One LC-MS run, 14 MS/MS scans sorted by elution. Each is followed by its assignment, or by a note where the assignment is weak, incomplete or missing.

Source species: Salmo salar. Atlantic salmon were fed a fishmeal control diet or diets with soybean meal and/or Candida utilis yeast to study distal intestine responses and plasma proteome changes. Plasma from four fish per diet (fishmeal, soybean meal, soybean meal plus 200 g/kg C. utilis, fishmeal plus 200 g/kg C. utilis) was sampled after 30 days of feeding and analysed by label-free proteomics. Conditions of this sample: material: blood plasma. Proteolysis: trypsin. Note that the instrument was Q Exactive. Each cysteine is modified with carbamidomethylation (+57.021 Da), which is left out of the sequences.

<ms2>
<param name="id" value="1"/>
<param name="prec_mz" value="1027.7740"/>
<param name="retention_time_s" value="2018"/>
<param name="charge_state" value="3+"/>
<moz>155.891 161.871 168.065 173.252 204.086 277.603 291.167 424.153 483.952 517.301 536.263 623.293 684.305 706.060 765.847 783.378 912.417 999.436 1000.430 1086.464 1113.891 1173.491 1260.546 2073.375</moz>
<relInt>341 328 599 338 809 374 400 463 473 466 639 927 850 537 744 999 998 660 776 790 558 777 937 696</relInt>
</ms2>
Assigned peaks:
| m/z | ion |
|---|---|
| 291.167 | y3 |
| 536.263 | y6 |
| 623.293 | y7 |
| 912.417 | y9 |
| 999.436 | y10 |
| 1086.464 | y11 |
| 1173.491 | y12 |
| 1260.546 | y13 |
| 783.378 | b7 |
| 684.305 | int. PGTHYQ |
| 1000.430 | y10 M+1 |
Putative IDs: {"VPGTHYQPSTSGSSSSSSSSSSSSW(ox)STGSGSK": 0.40}

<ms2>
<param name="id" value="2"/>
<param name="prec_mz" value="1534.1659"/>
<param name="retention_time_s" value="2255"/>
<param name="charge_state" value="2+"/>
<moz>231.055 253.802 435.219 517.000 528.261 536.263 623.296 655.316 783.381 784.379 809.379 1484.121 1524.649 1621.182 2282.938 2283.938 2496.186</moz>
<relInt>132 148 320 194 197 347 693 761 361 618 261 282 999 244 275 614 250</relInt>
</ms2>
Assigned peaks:
| m/z | ion |
|---|---|
| 435.219 | y5 |
| 536.263 | y6 |
| 623.296 | y7 |
| 809.379 | y8 |
| 2282.938 | y25 |
| 655.316 | b6 |
| 783.381 | b7 |
| 1524.649 | parent-NH3 2+ |
| 784.379 | b7 M+1 |
| 2283.938 | y25 M+1 |
Putative IDs: {"VPGTHYQPSTSGSSSSSSSSSSSSWSTGSGSK picked at isotope +2": 0.60}

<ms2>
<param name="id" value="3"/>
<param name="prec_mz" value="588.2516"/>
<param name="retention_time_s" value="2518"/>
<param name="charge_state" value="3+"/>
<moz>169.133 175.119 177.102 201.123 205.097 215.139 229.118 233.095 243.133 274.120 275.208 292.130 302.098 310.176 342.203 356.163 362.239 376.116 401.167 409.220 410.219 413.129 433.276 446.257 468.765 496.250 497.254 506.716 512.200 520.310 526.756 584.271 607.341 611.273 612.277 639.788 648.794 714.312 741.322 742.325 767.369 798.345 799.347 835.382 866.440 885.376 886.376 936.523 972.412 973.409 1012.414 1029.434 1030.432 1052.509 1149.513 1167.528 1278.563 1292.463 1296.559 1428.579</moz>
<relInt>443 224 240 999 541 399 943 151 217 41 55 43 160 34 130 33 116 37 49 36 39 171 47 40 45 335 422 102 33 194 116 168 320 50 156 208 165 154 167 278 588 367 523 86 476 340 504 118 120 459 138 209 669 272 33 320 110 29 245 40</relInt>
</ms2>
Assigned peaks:
| m/z | ion |
|---|---|
| 175.119 | y1 |
| 611.273 | y13 2+ |
| 1278.563 | y14 |
| 639.788 | y14 2+ |
| 356.163 | b5 |
| 612.277 | b9 |
Putative IDs: {"GSPGGAGGAGHPGDEGGPGDR picked at isotope +1": 0.30}

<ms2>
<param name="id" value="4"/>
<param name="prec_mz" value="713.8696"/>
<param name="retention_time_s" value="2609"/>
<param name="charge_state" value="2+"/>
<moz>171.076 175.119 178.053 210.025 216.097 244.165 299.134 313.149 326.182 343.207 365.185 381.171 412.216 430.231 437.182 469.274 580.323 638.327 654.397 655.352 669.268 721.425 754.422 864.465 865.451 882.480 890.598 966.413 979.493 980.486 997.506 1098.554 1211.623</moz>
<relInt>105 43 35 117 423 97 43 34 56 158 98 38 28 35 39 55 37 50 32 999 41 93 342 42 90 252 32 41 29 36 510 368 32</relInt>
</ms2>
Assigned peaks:
| m/z | ion |
|---|---|
| 175.119 | y1 |
| 343.207 | y3 |
| 655.352 | y6 |
| 754.422 | y7 |
| 882.480 | y8 |
| 997.506 | y9 |
| 1098.554 | y10 |
| 216.097 | b3 |
| 430.231 | b5 |
| 326.182 | y3-NH3 |
| 638.327 | y6-NH3 |
| 864.465 | y8-H2O |
| 865.451 | y8-NH3 |
| 979.493 | y9-H2O |
| 980.486 | y9-NH3 |
| 412.216 | b5-H2O |
| 313.149 | int. PNT |
Putative IDs: {"SGALTN(deam)QVPNTPAR": 0.99}
Theoretical neutral mass: 1425.7212 Da

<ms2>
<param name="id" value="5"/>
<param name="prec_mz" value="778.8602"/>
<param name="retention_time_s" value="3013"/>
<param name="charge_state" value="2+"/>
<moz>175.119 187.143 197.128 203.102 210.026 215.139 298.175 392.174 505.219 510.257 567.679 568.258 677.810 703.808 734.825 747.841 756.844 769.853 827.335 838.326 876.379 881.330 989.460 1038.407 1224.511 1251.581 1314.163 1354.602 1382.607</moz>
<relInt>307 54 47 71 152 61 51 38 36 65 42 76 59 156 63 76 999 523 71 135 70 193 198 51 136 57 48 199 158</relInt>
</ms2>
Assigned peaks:
| m/z | ion |
|---|---|
| 175.119 | y1 |
| 876.379 | y12 |
| 989.460 | y13 |
| 1354.602 | y16 |
| 677.810 | y16 2+ |
| 203.102 | b2 |
| 568.258 | b5 |
| 1251.581 | b16 |
| 1382.607 | b17 |
| 1224.511 | y15-NH3 |
| 298.175 | b3-H2O |
| 769.853 | parent-H2O 2+ |
| 187.143 | int. TI-CO |
| 197.128 | int. TI-H2O |
| 215.139 | int. TI |
Putative IDs: {"TTITELGGGGGGGGGGMR and a sodium ion in place of a proton (+21.982 Da), position not fixed by the fragments": 0.40}

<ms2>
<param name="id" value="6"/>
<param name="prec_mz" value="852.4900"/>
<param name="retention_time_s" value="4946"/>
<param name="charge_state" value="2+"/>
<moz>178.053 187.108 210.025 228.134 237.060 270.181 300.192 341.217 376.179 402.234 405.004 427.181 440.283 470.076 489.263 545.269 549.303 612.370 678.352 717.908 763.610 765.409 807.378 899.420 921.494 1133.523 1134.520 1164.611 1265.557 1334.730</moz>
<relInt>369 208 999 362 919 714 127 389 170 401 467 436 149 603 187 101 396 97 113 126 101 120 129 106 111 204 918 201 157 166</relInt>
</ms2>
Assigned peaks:
| m/z | ion |
|---|---|
| 376.179 | y3 |
| 489.263 | y4 |
| 765.409 | y6 |
| 921.494 | y8 |
| 1164.611 | y10 |
| 1334.730 | y12 |
| 270.181 | b3 |
| 440.283 | b5 |
Putative IDs: {"VGLVAVDKGVYILNDK picked at isotope +1": 0.99}
Theoretical neutral mass: 1701.9665 Da

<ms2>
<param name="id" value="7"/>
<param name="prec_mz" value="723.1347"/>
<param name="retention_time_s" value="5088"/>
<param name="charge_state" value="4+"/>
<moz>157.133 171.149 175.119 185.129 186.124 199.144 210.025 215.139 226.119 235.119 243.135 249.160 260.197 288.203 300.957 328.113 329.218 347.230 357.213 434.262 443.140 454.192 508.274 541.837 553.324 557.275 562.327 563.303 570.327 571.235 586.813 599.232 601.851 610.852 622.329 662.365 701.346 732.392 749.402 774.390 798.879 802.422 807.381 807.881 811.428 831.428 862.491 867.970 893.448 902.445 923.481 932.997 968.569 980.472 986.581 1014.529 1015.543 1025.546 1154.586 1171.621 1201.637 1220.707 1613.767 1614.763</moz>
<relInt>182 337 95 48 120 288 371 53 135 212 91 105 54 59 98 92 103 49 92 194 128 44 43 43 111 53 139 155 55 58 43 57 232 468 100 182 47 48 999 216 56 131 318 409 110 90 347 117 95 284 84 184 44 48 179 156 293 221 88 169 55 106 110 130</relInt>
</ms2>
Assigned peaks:
| m/z | ion |
|---|---|
| 260.197 | y2 |
| 347.230 | y3 |
| 434.262 | y4 |
| 563.303 | y5 |
| 662.365 | y6 |
| 749.402 | y7 |
| 862.491 | y8 |
| 1025.546 | y9 |
| 1154.586 | y10 |
| 185.129 | b2 |
| 570.327 | b6 |
| 893.448 | b9 |
| 980.472 | b10 |
| 732.392 | b14 2+ |
| 811.428 | b16 2+ |
| 867.970 | b17 2+ |
| 329.218 | y3-H2O |
| 802.422 | b16-H2O 2+ |
| 923.481 | b18-H2O 2+ |
| 157.133 | a2 |
Putative IDs: {"AIGKAEADHSLKLEGTLEYISVESSIK picked at isotope +1": 0.99}
Theoretical neutral mass: 2887.5179 Da

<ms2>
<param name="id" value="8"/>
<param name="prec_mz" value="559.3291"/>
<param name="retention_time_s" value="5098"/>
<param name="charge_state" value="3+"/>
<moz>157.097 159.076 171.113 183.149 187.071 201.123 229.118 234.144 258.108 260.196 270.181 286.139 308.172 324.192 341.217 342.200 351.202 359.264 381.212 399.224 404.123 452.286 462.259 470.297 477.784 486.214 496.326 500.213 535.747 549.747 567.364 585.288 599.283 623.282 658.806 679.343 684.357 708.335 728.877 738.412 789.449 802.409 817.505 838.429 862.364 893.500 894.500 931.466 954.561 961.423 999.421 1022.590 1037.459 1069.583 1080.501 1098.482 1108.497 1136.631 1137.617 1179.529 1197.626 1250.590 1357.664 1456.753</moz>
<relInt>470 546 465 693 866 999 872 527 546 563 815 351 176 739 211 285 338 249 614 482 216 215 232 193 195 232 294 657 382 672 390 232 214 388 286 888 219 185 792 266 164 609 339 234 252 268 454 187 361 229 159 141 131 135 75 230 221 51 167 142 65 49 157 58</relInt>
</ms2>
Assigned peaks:
| m/z | ion |
|---|---|
| 234.144 | y2 |
| 462.259 | y4 |
| 738.412 | y6 |
| 894.500 | y8 |
| 1022.590 | y9 |
| 1137.617 | y10 |
| 157.097 | b2 |
| 270.181 | b3 |
Putative IDs: {"VGLVAVDKGVYILN(deam)SK": 0.90}
Theoretical neutral mass: 1674.9556 Da

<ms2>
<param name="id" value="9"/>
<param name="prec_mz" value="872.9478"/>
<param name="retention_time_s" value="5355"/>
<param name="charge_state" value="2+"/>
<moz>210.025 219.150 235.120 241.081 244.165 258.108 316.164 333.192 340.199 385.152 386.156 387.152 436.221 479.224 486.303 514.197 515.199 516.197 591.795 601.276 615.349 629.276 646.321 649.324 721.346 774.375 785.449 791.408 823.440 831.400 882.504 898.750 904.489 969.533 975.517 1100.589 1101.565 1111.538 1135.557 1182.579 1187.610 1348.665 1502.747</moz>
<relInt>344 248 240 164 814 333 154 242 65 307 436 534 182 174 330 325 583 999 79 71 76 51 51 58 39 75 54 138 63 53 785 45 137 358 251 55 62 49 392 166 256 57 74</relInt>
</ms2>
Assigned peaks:
| m/z | ion |
|---|---|
| 436.221 | y4 |
| 791.408 | y7 |
| 904.489 | y8 |
| 975.517 | y9 |
| 1135.557 | y10 |
| 1348.665 | y12 |
| 1502.747 | y14 |
| 646.321 | y6-NH3 |
| 774.375 | y7-NH3 |
Putative IDs: {"IQGPNVCALQQVMGTK picked at isotope +1": 0.90}
Theoretical neutral mass: 1742.8808 Da

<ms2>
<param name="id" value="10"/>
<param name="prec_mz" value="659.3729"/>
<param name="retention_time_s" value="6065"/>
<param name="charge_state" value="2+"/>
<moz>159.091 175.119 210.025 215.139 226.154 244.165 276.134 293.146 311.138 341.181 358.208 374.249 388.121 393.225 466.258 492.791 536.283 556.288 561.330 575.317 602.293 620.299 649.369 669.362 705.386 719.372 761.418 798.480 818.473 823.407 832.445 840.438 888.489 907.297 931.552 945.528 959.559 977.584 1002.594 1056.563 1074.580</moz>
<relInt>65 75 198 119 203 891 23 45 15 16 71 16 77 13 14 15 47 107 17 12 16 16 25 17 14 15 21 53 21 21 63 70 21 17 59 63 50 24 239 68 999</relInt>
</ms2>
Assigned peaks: no ion series assigned
Putative IDs: not identified

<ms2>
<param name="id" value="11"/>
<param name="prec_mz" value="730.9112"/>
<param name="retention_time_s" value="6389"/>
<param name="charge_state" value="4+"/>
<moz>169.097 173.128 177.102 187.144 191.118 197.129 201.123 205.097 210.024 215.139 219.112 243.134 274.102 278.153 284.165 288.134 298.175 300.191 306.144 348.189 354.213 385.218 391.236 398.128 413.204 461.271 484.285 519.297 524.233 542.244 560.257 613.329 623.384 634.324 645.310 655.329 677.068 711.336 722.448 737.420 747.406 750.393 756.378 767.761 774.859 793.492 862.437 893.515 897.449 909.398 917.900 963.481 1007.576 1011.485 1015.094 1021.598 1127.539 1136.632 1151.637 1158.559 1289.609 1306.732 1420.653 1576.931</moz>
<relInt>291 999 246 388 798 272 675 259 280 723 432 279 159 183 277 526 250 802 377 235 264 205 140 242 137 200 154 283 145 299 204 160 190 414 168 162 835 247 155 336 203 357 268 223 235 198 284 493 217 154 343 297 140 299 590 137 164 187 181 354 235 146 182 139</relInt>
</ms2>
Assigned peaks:
| m/z | ion |
|---|---|
| 348.189 | y3 |
| 461.271 | y4 |
| 737.420 | y6 |
| 893.515 | y8 |
| 1021.598 | y9 |
| 1136.632 | y10 |
| 1306.732 | y12 |
| 767.761 | y23 3+ |
| 219.112 | b2 |
| 306.144 | b3 |
| 288.134 | b3-H2O |
| 191.118 | a2 |
| 278.153 | a3 |
| 274.102 | int. TGD |
| 354.213 | int. PGAK |
Putative IDs: {"AFSLTVTGDPGAKVGLVAVDKGVYILNSK picked at isotope +1": 0.90}
Theoretical neutral mass: 2918.6117 Da

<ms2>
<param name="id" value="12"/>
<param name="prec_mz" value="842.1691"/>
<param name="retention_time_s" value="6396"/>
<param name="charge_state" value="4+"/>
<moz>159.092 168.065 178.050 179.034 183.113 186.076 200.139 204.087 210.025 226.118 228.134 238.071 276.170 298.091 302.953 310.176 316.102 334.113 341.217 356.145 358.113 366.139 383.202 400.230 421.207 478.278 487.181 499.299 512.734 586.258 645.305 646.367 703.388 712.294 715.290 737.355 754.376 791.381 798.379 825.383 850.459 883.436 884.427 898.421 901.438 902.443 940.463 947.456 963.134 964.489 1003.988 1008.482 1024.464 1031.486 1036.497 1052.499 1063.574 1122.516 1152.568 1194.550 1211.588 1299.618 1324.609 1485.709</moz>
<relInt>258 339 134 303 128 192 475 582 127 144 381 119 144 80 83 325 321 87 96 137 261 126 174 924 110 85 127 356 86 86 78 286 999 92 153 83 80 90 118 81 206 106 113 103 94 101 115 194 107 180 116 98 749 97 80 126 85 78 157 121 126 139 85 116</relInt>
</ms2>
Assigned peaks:
| m/z | ion |
|---|---|
| 310.176 | y2 |
| 798.379 | y6 |
| 1024.464 | y8 |
| 512.734 | y8 2+ |
| 1152.568 | y9 |
| 1299.618 | y10 |
| 1485.709 | y11 |
| 1008.482 | y26 3+ |
| 228.134 | b2 |
| 341.217 | b3 |
| 478.278 | b4 |
| 737.355 | b7 |
| 1052.499 | b10 |
| 1324.609 | b13 |
| 791.381 | b15 2+ |
| 883.436 | b17 2+ |
| 421.207 | y3-H2O |
| 1122.516 | b11-NH3 |
| 200.139 | a2 |
| 356.145 | int. PEE |
| 715.290 | int. PEEMVE |
| 159.092 | imm(W) |
Putative IDs: {"NIIHGSDSLDSANKEIALWFKPEEMVEYK picked at isotope +2": 0.98}
Theoretical neutral mass: 3362.6493 Da

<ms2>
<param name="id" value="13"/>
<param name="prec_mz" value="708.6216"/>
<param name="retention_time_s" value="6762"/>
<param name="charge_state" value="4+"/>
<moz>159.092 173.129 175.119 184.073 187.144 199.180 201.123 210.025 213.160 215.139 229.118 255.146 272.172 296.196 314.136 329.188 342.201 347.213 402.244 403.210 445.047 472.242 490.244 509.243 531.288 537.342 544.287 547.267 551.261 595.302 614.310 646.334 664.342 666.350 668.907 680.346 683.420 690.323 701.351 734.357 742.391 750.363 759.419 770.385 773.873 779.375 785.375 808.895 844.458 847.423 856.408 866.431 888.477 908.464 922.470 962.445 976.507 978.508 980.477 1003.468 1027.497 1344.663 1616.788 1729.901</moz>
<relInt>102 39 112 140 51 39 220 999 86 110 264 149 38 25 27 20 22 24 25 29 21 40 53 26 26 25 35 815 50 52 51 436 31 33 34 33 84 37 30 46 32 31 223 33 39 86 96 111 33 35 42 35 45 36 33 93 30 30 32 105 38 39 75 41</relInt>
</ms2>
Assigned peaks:
| m/z | ion |
|---|---|
| 175.119 | y1 |
| 272.172 | y2 |
| 403.210 | y3 |
| 490.244 | y4 |
| 547.267 | y5 |
| 646.334 | y6 |
| 759.419 | y7 |
| 229.118 | b2 |
| 342.201 | b3 |
| 1027.497 | b9 |
| 1344.663 | b12 |
| 908.464 | b16 2+ |
| 255.146 | y2-NH3 |
| 742.391 | y7-NH3 |
| 201.123 | a2 |
| 213.160 | int. VI |
| 314.136 | int. PTD |
| 472.242 | int. KEDV |
Putative IDs: {"EVIPTDKEDVAFKDLDAAILVGSMPR picked at isotope +2": 0.90}
Theoretical neutral mass: 2828.4630 Da

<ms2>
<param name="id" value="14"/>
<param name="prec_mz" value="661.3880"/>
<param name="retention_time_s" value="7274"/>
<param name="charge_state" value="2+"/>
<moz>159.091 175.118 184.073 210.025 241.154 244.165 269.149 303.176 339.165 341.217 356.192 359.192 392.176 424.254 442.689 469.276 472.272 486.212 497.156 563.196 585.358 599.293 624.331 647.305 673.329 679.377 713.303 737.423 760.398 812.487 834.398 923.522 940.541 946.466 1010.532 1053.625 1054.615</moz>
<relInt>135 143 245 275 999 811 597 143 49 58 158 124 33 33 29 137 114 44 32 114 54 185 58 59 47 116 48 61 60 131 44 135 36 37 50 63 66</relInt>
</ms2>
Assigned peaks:
| m/z | ion |
|---|---|
| 244.165 | y2 |
| 359.192 | y3 |
| 472.272 | y4 |
| 585.358 | y5 |
| 812.487 | y7 |
| 940.541 | y8 |
| 1053.625 | y9 |
| 269.149 | b2 |
| 624.331 | b5 |
| 737.423 | b6 |
| 923.522 | y8-NH3 |
| 241.154 | a2 |
| 341.217 | int. NLI |
| 356.192 | int. LQN |
| 469.276 | int. LLQN |
Putative IDs: {"(+26)-ELLQNLILDPK": 0.90}
Theoretical neutral mass: 1320.7653 Da